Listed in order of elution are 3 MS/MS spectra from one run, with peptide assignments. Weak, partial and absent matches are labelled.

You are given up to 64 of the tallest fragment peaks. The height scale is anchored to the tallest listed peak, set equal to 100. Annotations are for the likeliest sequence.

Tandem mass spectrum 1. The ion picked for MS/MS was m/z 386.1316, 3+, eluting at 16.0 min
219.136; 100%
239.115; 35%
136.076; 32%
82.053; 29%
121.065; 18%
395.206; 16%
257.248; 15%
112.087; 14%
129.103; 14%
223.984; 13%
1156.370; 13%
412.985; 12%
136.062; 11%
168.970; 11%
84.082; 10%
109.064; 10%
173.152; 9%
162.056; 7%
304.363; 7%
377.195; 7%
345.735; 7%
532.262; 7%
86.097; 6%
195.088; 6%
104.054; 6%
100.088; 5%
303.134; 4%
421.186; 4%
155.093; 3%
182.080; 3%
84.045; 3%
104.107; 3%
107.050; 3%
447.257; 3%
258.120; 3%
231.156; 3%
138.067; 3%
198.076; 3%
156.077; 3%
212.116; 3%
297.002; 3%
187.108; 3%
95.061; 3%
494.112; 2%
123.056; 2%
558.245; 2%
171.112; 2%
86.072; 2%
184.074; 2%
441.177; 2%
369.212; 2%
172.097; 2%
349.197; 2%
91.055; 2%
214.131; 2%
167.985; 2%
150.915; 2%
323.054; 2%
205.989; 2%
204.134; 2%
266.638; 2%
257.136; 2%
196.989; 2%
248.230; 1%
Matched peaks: nothing assigned
Interpretation: none found

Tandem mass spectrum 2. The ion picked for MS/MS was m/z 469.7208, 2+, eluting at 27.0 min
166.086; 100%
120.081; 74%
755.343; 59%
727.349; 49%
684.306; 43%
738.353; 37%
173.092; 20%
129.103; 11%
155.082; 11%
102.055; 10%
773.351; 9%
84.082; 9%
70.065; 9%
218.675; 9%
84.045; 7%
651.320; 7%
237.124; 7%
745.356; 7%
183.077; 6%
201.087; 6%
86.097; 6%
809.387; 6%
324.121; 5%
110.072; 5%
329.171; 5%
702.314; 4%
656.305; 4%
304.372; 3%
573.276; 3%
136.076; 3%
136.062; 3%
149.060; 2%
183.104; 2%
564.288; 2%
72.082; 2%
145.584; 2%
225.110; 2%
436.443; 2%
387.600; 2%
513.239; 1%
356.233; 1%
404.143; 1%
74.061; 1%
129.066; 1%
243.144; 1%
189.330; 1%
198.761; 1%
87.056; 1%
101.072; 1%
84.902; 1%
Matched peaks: imm(E-18) (84.045), internal-GA-28 (101.072), a1 (102.055), imm(F) (120.081), internal-GA (129.066), y1 (166.086), a2 (173.092), b2-18 (183.077), b2 (201.087), y2 (237.124), b5-18 (513.239), y6 (564.288), y7 (651.320), b8-18 (684.306), b8 (702.314), y8 (738.353), a9 (745.356), b9-18 (755.343), b9 (773.351), y9 (809.387)
Interpretation: EASSRGGGAF
Probability: 98%
Other candidates: none
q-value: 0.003 | Protein: Lon protease homolog, mitochondrial (LONP1, P36776) | Protein positions: 70-79 | Order not fixed by the main ion series: R5-G8

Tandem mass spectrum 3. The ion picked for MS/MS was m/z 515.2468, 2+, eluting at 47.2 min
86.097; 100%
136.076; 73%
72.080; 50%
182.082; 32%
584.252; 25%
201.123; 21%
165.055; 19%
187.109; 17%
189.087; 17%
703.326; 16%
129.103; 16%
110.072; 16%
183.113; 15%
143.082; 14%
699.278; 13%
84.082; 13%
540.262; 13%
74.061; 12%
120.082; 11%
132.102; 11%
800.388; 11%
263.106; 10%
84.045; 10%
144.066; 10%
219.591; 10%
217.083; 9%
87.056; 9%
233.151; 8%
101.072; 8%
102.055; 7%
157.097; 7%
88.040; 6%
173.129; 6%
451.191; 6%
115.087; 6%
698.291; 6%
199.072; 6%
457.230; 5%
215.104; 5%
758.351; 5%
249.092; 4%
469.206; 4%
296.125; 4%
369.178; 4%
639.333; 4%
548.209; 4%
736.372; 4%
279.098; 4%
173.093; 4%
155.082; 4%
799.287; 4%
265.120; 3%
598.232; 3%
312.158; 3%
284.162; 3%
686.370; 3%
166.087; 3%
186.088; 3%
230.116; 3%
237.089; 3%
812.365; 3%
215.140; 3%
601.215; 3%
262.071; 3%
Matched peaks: y1-64 (102.055), a2 (115.087), imm(F) (120.082), imm(Y) (136.076), b2 (143.082), y2-64 (173.093), b3 (230.116), y2 (237.089), y4 (540.262), y5 (703.326), y6 (800.388)
Interpretation: AASPYFRAM(ox)
Probability: 50%
Other candidates: none

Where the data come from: The biological material was derived from Homo sapiens. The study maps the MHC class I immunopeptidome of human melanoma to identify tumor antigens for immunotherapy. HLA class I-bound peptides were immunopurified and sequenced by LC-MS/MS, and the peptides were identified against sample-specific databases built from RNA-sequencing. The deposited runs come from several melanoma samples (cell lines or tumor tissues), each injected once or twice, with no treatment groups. Conditions of this sample: extract: MHC class I immunoprecipitated peptides. Measurement was carried out with no protease digestion. The mass spectrometer was orbitrap.